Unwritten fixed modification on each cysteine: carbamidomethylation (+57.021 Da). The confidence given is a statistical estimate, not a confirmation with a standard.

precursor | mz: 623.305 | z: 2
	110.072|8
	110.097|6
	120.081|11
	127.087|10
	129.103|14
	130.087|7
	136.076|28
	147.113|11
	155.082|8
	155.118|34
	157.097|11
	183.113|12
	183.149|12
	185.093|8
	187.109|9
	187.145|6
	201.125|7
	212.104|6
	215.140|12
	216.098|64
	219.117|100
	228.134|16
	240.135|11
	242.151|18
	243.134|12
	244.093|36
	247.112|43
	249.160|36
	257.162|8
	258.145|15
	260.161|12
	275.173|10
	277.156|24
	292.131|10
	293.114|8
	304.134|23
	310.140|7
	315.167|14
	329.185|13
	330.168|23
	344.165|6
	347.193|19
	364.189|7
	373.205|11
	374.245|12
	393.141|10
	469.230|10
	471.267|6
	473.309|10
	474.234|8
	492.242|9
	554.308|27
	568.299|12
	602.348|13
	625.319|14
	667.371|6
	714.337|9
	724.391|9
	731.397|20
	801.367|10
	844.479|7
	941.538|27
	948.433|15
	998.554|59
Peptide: SPIFSPEDPEK (0.90)
Elemental formula: C56H84N12O20
Calculated monoisotopic mass: 1244.5925 Da
Intensity explained: 12%
Backbone bonds with an ion: 6 of 10
Source protein: Uncharacterized protein isoform X1 (zgc:174863, A0A0R4IAN7)
Position in protein: 228-238
Peak labels: 120.081 -> Imm-F, 129.103 -> y1-H2O, 130.087 -> y1-NH3, 147.113 -> y1, 157.097 -> a2, 185.093 -> b2, 258.145 -> y2-H2O, 373.205 -> y3, 714.337 -> y6, 801.367 -> y7, 948.433 -> y8

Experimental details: The sample is from Danio rerio. Zebrafish carrying CRISPR knockout alleles of naa80, the actin N-terminal acetyltransferase, were used to test whether Naa80 acetylates actins in vivo. Skeletal muscle, heart and gut from wild-type, heterozygous and homozygous (two allele) adult fish were analysed by shotgun proteomics to read actin N-terminal acetylation status. Peptides were generated by digestion with trypsin. Fragment spectra were generated by HCD and measured on Orbitrap Exploris 480.